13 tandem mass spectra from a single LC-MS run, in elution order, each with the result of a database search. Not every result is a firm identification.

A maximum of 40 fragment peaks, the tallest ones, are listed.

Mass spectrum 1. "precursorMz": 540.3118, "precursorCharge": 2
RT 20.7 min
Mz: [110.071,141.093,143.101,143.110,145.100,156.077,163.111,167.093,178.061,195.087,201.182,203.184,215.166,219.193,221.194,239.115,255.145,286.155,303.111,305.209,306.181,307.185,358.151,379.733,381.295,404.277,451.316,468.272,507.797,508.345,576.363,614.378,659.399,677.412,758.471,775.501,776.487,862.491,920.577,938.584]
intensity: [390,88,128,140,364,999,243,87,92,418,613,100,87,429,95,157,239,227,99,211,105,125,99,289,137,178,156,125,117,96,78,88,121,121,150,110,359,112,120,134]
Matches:
* GHYTIGK[+304.2054] (0.40)
* none of these (0.60)
Assignments:
195.087 b2
110.071 imm(H)
451.316 y1
358.151 b3
508.345 y2
167.093 a2

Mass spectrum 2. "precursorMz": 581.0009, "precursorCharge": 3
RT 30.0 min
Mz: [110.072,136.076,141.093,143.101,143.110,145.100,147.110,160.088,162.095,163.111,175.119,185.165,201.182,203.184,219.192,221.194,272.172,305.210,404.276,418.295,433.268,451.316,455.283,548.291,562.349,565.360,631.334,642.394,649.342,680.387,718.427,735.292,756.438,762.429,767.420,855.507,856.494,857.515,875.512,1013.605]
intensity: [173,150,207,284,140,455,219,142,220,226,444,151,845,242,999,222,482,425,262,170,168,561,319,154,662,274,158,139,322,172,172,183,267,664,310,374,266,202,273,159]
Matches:
* [+304.2054]-QDTLIVSN[+0.9840]NK[+304.2054] (0.95)
PTMs: an iTRAQ 8-plex tag on the N-terminus, deamidation on N8 and an iTRAQ 8-plex tag on K10
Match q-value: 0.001
Assignments:
762.429 b4
451.316 y1
305.210 tag ion
649.342 b3
767.420 y4
565.360 y2
875.512 b5
680.387 y3
433.268 b1
631.334 b3-H2O
548.291 b2

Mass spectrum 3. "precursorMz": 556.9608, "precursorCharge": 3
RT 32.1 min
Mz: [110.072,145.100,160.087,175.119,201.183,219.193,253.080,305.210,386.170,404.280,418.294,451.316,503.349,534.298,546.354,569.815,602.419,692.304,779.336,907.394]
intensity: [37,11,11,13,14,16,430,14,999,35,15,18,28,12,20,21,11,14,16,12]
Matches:
* [+304.2054]-VVVSAGASGAEEMR as its M+2 isotope (0.90)
PTMs: an iTRAQ 8-plex tag on the N-terminus
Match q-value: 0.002
Assignments:
404.280 b1
503.349 b2
779.336 y7
692.304 y6
175.119 y1
907.394 y9
602.419 b3

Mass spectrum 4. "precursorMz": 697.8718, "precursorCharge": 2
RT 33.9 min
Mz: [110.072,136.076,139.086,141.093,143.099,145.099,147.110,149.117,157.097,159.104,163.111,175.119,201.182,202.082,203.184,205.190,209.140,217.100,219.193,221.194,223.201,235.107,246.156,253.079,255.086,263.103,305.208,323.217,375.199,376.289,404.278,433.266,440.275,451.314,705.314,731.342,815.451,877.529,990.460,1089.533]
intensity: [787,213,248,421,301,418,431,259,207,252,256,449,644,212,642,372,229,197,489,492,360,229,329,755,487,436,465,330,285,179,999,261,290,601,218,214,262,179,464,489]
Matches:
* [+304.2054]-VWVGASDEAR as its M+1 isotope (0.99)
PTMs: an iTRAQ 8-plex tag on the N-terminus
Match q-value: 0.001
Assignments:
404.278 b1
990.460 y9
175.119 y1
246.156 y2
375.199 y3
705.314 y7
376.289 a1

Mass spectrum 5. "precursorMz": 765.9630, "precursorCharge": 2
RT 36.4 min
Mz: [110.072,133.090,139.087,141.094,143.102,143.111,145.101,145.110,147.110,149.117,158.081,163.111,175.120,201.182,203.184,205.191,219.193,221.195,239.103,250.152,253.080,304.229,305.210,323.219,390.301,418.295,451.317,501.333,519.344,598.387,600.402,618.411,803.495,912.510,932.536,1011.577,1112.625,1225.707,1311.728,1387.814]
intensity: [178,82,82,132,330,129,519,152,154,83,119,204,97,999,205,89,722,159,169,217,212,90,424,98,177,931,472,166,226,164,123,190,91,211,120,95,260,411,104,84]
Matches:
* [+304.2054]-ITVGQEFK[+304.2054] as its M+1 isotope (0.99)
PTMs: an iTRAQ 8-plex tag on the N-terminus and an iTRAQ 8-plex tag on K8
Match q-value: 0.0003
Assignments:
418.295 b1
451.317 y1
305.210 tag ion
1112.625 y7
519.344 b2
912.510 y5
618.411 b3
390.301 a1
501.333 b2-H2O
598.387 y2
600.402 b3-H2O
932.536 b6
1011.577 y6
803.495 b5

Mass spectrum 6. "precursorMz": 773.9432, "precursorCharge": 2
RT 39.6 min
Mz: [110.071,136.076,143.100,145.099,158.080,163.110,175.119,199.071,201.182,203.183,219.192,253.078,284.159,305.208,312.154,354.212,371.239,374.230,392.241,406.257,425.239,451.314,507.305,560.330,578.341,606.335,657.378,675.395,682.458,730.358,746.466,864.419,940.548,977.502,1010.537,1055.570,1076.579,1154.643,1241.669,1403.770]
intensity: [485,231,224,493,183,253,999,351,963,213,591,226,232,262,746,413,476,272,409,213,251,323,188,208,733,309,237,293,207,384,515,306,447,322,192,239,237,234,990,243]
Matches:
* [+304.2054]-SVDEELVVPVR as its M+1 isotope (0.99)
PTMs: an iTRAQ 8-plex tag on the N-terminus
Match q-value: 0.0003
Assignments:
175.119 y1
578.341 a3
371.239 y3
940.548 y8
354.212 y3-NH3
392.241 b1
977.502 b6
606.335 b3
864.419 b5
1055.570 y9
1076.579 b7
1154.643 y10
406.257 y7++
682.458 y6

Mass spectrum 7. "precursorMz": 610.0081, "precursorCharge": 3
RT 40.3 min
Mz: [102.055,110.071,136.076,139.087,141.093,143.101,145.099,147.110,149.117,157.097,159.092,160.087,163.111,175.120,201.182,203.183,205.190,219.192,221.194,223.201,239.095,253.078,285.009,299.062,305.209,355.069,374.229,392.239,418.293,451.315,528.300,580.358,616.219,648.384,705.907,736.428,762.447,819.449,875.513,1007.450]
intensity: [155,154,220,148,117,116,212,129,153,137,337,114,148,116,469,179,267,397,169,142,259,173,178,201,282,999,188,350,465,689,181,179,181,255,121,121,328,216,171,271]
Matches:
* [+304.2054]-SLQEGLEWEK[+304.2054] as its M+1 isotope (0.55)
* none of these (0.45)
Assignments:
451.315 y1
392.239 b1
159.092 imm(W)
819.449 b5
580.358 y2
102.055 imm(E)

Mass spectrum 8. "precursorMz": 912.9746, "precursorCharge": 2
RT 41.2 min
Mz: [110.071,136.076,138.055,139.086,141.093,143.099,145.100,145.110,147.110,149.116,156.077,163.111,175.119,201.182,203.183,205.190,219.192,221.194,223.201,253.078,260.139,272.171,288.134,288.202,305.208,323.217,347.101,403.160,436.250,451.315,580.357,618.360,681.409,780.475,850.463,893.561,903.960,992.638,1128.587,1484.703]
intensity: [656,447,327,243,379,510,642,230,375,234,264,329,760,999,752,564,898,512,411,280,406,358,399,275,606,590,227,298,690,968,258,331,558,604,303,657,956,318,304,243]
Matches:
* TWDC[+57.0215]AAQVIVTEK[+304.2054] (0.99)
PTMs: carbamidomethylation on C4 and an iTRAQ 8-plex tag on K13
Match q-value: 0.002
Assignments:
451.315 y1
903.960 prec-H2O++
893.561 y5
780.475 y4
681.409 y3
260.139 a2
288.134 b2
992.638 y6
403.160 b3
580.357 y2
347.101 int(DC[+57.0215]A)

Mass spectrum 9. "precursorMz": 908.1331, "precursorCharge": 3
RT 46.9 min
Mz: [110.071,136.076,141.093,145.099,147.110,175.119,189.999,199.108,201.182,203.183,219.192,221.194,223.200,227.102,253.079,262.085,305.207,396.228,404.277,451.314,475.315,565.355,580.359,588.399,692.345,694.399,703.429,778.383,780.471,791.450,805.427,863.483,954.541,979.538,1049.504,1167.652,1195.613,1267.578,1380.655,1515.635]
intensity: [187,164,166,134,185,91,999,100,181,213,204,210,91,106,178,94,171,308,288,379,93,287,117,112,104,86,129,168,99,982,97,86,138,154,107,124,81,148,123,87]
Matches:
* [+304.2054]-VALDFESEM[+15.9949]NVAAASSSLEK[+304.2054] (0.99)
PTMs: an iTRAQ 8-plex tag on the N-terminus, oxidation on M9 and an iTRAQ 8-plex tag on K20
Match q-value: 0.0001
Assignments:
451.314 y1
404.277 b1
979.538 b6
954.541 y6
703.429 b4
1167.652 y9
580.359 y2
588.399 b3
780.471 y4
475.315 b2
1195.613 b8

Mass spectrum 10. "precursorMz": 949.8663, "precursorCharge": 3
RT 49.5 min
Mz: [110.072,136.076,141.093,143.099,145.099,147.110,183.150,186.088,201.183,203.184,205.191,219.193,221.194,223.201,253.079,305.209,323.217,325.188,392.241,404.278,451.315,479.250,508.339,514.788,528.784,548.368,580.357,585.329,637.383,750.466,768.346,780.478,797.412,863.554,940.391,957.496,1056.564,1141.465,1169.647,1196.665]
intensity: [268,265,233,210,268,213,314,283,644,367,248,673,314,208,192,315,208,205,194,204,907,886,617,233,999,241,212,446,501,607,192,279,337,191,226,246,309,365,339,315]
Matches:
* [+304.2054]-VHEATDVIIQQIN[+0.9840]STISELK[+304.2054] (0.70)
* none of these (0.30)
Assignments:
528.784 b7++
451.315 y1
479.250 b6++
585.329 b8++
1169.647 b8
1196.665 y8
1056.564 b7
780.478 y4
110.072 imm(H)
957.496 b6
404.278 b1

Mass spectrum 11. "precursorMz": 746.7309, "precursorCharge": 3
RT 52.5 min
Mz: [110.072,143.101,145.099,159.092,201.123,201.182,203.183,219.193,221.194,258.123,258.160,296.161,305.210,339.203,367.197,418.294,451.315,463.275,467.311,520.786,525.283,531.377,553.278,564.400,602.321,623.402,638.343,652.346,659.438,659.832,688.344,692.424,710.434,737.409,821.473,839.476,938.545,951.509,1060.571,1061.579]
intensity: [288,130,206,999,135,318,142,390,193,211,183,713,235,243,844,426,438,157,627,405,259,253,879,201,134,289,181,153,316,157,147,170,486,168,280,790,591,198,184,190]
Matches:
* [+304.2054]-GEFVVDLNPSYFDK[+304.2054] (0.55)
* none of these (0.45)
Assignments:
451.315 y1
305.210 tag ion
951.509 b6
1061.579 y6 isotope
1060.571 y6
638.343 b3
737.409 b4
463.275 a2

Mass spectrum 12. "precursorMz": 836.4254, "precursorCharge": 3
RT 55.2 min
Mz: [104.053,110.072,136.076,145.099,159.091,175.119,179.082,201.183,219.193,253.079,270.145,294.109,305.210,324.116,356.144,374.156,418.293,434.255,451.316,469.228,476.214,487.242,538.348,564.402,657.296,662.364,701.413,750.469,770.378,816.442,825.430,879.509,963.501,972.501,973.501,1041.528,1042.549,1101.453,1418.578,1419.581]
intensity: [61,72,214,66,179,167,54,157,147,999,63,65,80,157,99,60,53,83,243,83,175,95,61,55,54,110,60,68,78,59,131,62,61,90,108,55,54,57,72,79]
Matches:
* [+304.2054]-EVEYFFASDASAIIEHTDR as its M+3 isotope (0.90)
PTMs: an iTRAQ 8-plex tag on the N-terminus
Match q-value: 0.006
Assignments:
136.076 imm(Y)
175.119 y1
825.430 b4
662.364 b3
973.501 b5 isotope
972.501 b5
434.255 b1
770.378 y6
110.072 imm(H)
1041.528 y9
657.296 y5

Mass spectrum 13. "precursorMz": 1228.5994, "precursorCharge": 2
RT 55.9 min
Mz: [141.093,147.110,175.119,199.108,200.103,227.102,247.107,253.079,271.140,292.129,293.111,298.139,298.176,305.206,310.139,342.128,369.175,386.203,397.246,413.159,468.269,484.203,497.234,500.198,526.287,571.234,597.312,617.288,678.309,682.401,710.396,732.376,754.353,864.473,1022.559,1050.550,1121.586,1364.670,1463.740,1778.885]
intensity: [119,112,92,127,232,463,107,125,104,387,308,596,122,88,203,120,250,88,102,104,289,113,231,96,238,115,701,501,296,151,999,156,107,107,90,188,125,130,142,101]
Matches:
* [+304.2054]-YELPGWAENVLSDPEAAQY (0.99)
PTMs: an iTRAQ 8-plex tag on the N-terminus
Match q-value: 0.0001
Assignments:
710.396 b3
597.312 b2
298.139 int(PEA)
227.102 int(PE)
292.129 y2-H2O
293.111 y2-NH3
678.309 y6
468.269 b1
369.175 int(PEAA)
200.103 int(AQ)
497.234 int(PEAAQ)
310.139 y2
1050.550 b6
682.401 a3
1463.740 b10
1364.670 b9
199.108 int(PE-CO)
1121.586 b7
342.128 int(DPE)
864.473 b5
271.140 int(AAQ)
1778.885 b13
1022.559 a6

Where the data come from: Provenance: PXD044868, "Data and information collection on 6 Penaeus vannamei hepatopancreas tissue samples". The sample was obtained from Penaeus vannamei. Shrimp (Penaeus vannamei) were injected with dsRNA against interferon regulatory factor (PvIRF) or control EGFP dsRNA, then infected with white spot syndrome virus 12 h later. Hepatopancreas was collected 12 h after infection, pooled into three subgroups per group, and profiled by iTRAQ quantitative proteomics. Hepatopancreas protein extraction, iTRAQ labelling of pooled subgroups (3 per group), LC-MS/MS on a Q Exactive HF. Experimental condition: material: hepatopancreas; treatment: white spot syndrome virus infection; time: 12 h post infection. Digestion protease: trypsin. Run on Q Exactive HF.